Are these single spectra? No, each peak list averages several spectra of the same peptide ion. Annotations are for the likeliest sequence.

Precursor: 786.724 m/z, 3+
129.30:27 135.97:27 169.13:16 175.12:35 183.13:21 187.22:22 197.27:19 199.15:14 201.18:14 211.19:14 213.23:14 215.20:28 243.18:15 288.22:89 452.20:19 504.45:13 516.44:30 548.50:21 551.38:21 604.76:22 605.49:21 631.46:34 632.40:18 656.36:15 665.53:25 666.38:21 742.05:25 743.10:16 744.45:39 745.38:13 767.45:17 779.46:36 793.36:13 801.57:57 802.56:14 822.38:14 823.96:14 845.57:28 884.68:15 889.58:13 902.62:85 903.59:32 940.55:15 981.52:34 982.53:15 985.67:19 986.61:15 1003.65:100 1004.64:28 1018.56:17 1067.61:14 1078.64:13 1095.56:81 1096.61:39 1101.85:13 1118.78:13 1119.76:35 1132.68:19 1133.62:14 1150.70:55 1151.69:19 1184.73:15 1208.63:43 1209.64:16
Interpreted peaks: {"1003.65": "y9", "288.22": "y2", "902.62": "y8", "1095.56": "b10", "1150.70": "y10", "1208.63": "b11", "1096.61": "b10 iso1", "744.45": "y6", "779.46": "b7", "175.12": "y1", "631.46": "y5", "981.52": "b9", "903.59": "y8 iso1", "516.44": "y4", "1004.64": "y9 iso1", "845.57": "y7", "604.76": "b11^2", "551.38": "b5", "548.50": "b10^2", "1151.69": "y10 iso1", "452.20": "b4", "1132.68": "y10-H2O", "169.13": "b2-NH3", "1209.64": "b11 iso1", "982.53": "b9 iso1", "1133.62": "y10-H2O iso1", "745.38": "y6 iso1"}
Likeliest peptide: NAEHVDLSDNLFTGTIDLDLR - very strong, 99%
Modified residues: none
Intensity explained: 58%
Order not shown by the fragments: N1-H4, D6-L7, S8-D9, L18-D19

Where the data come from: Species of origin: Zea mays. Precursors were fragmented using HCD. MS2 resolution: low (0.5 m/z tolerance).